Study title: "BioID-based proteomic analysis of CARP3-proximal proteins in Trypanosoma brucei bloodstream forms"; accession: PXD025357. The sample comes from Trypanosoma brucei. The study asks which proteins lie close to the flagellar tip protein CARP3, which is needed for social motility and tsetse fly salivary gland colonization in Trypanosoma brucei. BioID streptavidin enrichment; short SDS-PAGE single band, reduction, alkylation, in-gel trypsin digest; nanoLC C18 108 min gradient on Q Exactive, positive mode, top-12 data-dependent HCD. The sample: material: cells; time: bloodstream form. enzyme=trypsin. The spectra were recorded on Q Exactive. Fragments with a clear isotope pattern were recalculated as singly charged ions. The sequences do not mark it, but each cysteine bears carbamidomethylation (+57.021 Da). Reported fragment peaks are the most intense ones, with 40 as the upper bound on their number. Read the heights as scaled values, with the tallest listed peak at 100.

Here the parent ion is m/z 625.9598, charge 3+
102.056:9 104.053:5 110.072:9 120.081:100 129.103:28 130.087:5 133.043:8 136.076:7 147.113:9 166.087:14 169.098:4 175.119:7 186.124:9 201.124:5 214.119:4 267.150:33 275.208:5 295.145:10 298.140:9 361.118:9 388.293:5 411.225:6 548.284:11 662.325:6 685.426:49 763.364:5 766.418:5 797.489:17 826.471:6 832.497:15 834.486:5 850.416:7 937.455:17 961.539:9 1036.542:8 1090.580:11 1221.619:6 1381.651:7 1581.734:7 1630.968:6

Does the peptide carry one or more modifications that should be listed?
No.

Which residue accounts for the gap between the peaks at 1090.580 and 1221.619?
A difference of 131.039 is observed; it matches methionine (M), residue mass 131.040.

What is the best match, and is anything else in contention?
FFAECMEEFPAELKK
Confidence: high, 99%
Alternatives: n/a

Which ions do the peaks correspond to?
102.056,E immonium
104.053,M immonium
120.081,F immonium
129.103,y1-H2O
130.087,y1-NH3
133.043,C(cam) immonium
147.113,y1
169.098,internal-PA
267.150,a2
275.208,y2
295.145,b2
298.140,internal-PAE
361.118,internal-AEC
388.293,y3
411.225,internal-PAEL
685.426,y6
832.497,y7
961.539,y8
1090.580,y9
1221.619,y10
1381.651,y11
1581.734,y13

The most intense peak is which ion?
The ion at m/z 120.081 is F immonium, corresponding to the immonium ion of phenylalanine.

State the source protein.
Syntaxin binding protein 1, putative (Tb09.160.0780, Q38FW1), residues 310 to 324.